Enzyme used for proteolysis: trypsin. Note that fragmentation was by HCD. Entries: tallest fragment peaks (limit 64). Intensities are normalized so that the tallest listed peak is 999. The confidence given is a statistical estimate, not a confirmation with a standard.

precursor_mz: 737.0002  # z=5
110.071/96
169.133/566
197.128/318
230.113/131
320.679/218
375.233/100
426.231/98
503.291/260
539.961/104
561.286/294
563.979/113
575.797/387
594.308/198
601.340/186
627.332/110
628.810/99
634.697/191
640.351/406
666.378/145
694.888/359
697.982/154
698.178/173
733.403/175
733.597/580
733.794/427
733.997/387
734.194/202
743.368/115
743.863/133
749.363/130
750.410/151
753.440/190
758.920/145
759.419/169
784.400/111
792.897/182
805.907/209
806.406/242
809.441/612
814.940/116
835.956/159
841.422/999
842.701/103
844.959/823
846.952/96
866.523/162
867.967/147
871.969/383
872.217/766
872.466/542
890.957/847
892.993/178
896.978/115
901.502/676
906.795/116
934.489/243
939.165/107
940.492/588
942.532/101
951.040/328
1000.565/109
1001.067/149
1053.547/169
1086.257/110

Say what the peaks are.
375.23	y3 +LSR
503.29	y4 +Q
640.35	y5 +H
320.68	y5++
753.44	y6 +I
866.52	y7 +L
666.38	y11++
694.89	y12++ +G
758.92	y13++ +Q
809.44	y14++ +T
539.96	y14+++
844.96	y15++ +A
901.50	y16++ +L
601.34	y16+++
951.04	y17++ +V
1000.57	y18++ +V
197.13	b2 +PV
426.23	b4 +TQ
749.36	b13++
805.91	b14++ +L
841.42	b15++ +A
561.29	b15+++
890.96	b16++ +V
594.31	b16+++
940.49	b17++ +V
627.33	b17+++
939.17	b26+++
750.41	y13-NH3++
835.96	y15-H2O++
892.99	y16-NH3++
942.53	y17-NH3++
169.13	a2
733.40	precursor-H2O^5
733.60	precursor-NH3^5
230.11	int(TQ)
110.07	Imm-H
733.79	precursor-NH3^5 M+1
734.00	precursor-NH3^5 M+2
734.19	precursor-NH3^5 M+3
759.42	y13++ M+1
806.41	b14++ M+1
1001.07	y18++ M+1

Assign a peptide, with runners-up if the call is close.
PVTQVTWHGRGDYLAVVLATQGHTQVLIHQLSR
P(correct): 99%
Next best: n/a

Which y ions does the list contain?
y3, y4, y5, y6, y7, y11, y12, y13, y14, y15, y16, y17 and y18.

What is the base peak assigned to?
m/z 841.422, ion b15++, the first 15 residues (PVTQVTWHGRGDYLA), charge 2+.

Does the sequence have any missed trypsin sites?
1; cleavage was missed after R10.

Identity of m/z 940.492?
Ion b17++ is the peak at m/z 940.492: the first 17 residues (PVTQVTWHGRGDYLAVV), charge 2+.